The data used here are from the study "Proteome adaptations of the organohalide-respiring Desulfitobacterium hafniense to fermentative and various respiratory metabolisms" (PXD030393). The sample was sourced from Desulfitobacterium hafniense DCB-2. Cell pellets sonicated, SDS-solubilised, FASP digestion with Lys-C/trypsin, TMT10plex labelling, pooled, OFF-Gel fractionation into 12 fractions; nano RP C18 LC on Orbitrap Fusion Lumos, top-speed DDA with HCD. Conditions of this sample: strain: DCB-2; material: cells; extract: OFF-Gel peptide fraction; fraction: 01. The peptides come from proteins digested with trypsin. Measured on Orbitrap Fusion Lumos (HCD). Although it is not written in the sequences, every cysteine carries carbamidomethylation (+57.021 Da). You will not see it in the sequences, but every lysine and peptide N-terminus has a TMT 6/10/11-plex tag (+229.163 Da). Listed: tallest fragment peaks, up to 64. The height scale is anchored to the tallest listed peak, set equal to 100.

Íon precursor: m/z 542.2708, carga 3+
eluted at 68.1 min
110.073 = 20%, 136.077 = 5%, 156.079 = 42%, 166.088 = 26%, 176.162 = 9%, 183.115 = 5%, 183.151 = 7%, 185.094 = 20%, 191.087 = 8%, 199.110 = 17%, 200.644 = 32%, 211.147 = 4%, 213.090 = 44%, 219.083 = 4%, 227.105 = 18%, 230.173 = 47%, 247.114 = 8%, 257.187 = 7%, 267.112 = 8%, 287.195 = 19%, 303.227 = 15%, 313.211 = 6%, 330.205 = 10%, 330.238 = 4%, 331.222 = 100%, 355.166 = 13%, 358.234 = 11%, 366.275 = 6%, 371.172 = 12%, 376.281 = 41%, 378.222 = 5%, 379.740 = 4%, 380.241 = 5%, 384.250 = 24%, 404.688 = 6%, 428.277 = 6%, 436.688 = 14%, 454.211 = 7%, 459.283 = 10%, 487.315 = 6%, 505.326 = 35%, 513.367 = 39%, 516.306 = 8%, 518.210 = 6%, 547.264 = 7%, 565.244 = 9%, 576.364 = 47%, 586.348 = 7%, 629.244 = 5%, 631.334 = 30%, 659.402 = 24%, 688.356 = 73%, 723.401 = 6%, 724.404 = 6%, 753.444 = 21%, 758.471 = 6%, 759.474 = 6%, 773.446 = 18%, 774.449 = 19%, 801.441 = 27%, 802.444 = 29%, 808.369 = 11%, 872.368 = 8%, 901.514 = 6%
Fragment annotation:
y1 +H: 156.08
y3 +SQ: 371.17
y4 +M(ox): 518.21
y7 +PEQ: 872.37
y7(2+): 436.69
b1 +T: 331.22
b2 +P: 428.28
b5 +IPD: 753.44
y2-17: 267.11
y4-64: 454.21
y5-17: 629.24
y7-64: 808.37
y7-64(2+): 404.69
a1: 303.23
a3: 513.37
int(PEQ): 355.17
imm H: 110.07
whole tag: 230.17
Sequence: TPIPDPEQM(ox)SQH, probability 99%
PTMs: oxidation on M9
Molecular formula: C66[13C]4H110N17[15N]O24S
Calculated mass: 1623.7766 Da
Backbone bonds with an ion: 6 of 11
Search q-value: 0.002
Taxon: Desulfitobacterium hafniense
Precursor neutral mass: 1623.791 Da
Residues the ladder does not order: I3-D5, P6-Q8, S10-Q11